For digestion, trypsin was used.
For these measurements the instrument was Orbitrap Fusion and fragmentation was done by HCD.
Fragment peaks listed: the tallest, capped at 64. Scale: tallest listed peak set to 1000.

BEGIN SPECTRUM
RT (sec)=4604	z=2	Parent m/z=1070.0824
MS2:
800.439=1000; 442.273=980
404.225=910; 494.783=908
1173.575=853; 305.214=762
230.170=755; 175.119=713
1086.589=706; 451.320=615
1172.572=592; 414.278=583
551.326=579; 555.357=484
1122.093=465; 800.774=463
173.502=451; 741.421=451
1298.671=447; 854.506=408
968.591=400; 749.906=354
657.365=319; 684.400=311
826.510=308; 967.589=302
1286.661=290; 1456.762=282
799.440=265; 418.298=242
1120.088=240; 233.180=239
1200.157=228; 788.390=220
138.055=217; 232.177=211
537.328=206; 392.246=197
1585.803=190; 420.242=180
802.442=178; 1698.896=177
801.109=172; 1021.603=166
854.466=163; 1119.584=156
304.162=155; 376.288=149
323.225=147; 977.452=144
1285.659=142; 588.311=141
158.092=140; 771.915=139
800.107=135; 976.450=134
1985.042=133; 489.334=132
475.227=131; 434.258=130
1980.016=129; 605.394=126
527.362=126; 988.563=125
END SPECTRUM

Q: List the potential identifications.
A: [TMTpro]-HLEGLLPVGMPTADTQR
Conf.: 99%
Next best: none close

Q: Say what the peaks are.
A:
mz,ion
442.27,b1
404.23,y3
1173.58,y11 M+1
305.21,whole tag
175.12,y1
1172.57,y11
414.28,a1
555.36,b2
741.42,b4
854.51,b5
684.40,b3
826.51,a5
967.59,b6
788.39,y7
977.45,y9 M+1
1285.66,y12
158.09,y1-NH3
976.45,y9
527.36,a2

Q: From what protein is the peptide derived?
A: Sodium-coupled neutral amino acid transporter 3 (Slc38a3, Q9JHZ9), residues 18 to 34.

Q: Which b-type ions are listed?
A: b1, b2, b3, b4, b5 and b6.

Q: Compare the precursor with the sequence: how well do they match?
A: Since the calculated m/z is 1070.0812, the error works out to +1.1 ppm.

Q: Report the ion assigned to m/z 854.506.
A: The peak at m/z 854.506 comes from b5, that is, the first 5 residues (HLEGL), charge 1+.